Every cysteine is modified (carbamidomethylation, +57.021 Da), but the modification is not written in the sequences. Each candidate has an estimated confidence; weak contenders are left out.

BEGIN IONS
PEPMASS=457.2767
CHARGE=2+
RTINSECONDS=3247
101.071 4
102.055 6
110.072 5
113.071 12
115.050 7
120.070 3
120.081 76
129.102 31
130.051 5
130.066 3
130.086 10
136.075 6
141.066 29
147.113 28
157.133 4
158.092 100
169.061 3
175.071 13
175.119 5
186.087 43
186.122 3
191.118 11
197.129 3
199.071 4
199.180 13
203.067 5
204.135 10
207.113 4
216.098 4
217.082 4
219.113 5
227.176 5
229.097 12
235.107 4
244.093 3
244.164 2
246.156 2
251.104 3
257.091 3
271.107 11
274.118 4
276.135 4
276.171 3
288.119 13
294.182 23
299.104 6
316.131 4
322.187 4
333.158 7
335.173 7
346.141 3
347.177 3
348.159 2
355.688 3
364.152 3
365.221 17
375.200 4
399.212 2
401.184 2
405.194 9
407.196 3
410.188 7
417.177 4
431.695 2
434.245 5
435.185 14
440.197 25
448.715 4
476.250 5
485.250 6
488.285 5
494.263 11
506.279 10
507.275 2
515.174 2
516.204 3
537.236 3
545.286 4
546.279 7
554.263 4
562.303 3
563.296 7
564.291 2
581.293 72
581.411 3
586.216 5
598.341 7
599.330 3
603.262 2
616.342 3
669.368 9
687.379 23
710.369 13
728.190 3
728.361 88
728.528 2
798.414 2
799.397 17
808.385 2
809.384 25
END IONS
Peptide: LLAQLEAR, probability 99%
Mods: none | Formula: C40H72N12O12 | Calculated monoisotopic mass: 912.5393 Da | Bond coverage: 6 of 7 | Organism: Bacteroides intestinalis | Measured neutral mass: 912.539 Da
Interpreted peaks: 101.071 = imm. Q; 102.055 = imm. E; 158.092 = y(1)-NH3; 175.119 = y(1); 199.180 = a(2); 227.176 = b(2); 246.156 = y(2); 375.200 = y(3); 488.285 = y(4); 616.342 = y(5); 669.368 = y(6)-H2O; 687.379 = y(6)
Probable co-eluting peptide: NAFSEAFK [z=2] - 147.113 = y(1); 186.087 = b(2); 294.182 = y(2); 333.158 = b(3); 365.221 = y(3); 494.263 = y(4); 581.293 = y(5); 728.361 = y(6); 799.397 = y(7)

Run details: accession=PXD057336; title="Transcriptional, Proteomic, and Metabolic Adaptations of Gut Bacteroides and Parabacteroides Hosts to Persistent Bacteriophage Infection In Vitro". Digested with trypsin. How were the spectra acquired? On Orbitrap Exploris 480, using HCD.